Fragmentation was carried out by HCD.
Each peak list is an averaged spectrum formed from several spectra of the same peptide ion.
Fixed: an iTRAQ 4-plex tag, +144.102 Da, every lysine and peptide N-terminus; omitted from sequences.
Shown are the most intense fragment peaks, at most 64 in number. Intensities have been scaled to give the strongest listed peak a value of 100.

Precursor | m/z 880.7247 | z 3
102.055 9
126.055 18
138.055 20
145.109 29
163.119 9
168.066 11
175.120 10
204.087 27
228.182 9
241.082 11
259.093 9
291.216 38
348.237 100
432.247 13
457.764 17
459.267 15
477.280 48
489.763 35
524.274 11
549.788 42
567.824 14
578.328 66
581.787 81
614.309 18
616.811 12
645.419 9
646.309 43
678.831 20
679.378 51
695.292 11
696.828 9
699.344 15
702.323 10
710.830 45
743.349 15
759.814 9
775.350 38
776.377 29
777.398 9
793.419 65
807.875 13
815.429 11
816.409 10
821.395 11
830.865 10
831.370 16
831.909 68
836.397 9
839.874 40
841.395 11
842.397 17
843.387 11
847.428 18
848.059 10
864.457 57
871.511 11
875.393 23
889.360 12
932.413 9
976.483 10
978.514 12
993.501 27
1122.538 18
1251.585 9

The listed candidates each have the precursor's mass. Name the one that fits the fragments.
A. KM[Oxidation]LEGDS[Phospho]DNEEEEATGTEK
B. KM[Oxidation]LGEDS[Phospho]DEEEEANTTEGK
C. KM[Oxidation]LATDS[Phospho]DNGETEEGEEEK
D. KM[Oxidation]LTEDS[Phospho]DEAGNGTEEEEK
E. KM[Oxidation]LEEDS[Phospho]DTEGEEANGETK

KM[Oxidation]LGEDS[Phospho]DEEEEANTTEGK, option B. The b and y ion matches total 7 for A, 15 for B, 1 for C, 1 for D and 2 for E.

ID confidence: 99%
Annotated peaks:
102.055 → imm E
145.109 → cleaved tag
241.082 → internal-EE-H2O
259.093 → internal-EE
291.216 → y1
348.237 → y2
432.247 → b5++
459.267 → y3-H2O
477.280 → y3
489.763 → b6++
524.274 → b7-H3PO4++
578.328 → y4
581.787 → b8-H3PO4++
646.309 → b9-H3PO4++
679.378 → y5
695.292 → b9++
710.830 → b10-H3PO4++
759.814 → b10++
775.350 → b11-H3PO4++
793.419 → y6
839.874 → b12-H3PO4++
847.428 → y7-NH3
848.059 → parent-H3PO4+++
864.457 → y7
875.393 → b13-H3PO4++
932.413 → b14-H3PO4++
976.483 → y8-NH3
978.514 → b6
993.501 → y8
1122.538 → y9
1251.585 → y10